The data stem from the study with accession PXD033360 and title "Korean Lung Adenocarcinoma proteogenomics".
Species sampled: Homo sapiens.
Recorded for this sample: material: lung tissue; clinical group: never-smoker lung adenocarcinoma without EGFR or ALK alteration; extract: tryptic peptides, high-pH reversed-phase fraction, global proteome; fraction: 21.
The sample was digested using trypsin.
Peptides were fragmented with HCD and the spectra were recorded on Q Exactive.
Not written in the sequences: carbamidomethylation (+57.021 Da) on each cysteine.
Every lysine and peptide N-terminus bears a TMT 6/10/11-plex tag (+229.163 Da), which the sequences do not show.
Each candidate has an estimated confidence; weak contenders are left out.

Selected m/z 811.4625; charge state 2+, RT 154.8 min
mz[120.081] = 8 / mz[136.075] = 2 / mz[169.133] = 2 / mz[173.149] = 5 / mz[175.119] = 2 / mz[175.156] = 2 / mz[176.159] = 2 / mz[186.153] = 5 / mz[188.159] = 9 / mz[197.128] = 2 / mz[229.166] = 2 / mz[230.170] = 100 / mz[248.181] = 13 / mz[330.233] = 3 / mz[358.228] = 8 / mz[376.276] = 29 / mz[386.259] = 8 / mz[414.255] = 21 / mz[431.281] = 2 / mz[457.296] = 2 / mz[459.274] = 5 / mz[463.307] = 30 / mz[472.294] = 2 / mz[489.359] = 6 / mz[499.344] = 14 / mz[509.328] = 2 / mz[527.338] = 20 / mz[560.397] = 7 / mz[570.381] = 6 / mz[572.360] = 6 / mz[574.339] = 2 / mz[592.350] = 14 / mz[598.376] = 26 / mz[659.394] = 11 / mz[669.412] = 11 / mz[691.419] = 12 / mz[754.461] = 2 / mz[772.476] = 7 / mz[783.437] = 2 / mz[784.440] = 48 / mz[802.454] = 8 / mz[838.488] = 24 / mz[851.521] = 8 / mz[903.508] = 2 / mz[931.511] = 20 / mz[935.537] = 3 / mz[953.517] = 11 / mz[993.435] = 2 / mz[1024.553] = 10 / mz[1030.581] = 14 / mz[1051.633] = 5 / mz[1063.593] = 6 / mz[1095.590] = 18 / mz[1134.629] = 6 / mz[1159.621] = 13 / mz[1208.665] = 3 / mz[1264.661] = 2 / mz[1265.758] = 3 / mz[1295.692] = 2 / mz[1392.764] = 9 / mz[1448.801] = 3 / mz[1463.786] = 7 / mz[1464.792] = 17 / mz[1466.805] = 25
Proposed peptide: PSLAADFVESK, 0.99
Chemical formula: C68[13C]8H122N14[15N]2O22; Monoisotopic mass: 1620.9129 Da; Bonds covered: 9 of 10; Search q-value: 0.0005; Protein match: Albumin (ALB, P02768); Protein positions: 327-337; Organism: Homo sapiens; Precursor neutral mass: 1620.910 Da; Cleavage: one end was not made by the enzyme; Order not fixed by the main ion series: P1-S2
Assignments: 120.081 -> Imm-F, 230.170 -> tag ion, 376.276 -> y1+, 386.259 -> a2+, 414.255 -> b2+, 463.307 -> y2+, 499.344 -> a3+, 509.328 -> b3-H2O+, 527.338 -> b3+, 570.381 -> a4+, 574.339 -> y3-H2O+, 592.350 -> y3+, 598.376 -> b4+, 669.412 -> b5+, 691.419 -> y4+, 784.440 -> b6+, 802.454 -> p-H2O++, 838.488 -> y5+, 903.508 -> a7+, 931.511 -> b7+, 953.517 -> y6+, 1024.553 -> y7+, 1030.581 -> b8+, 1095.590 -> y8+, 1159.621 -> b9+, 1208.665 -> y9+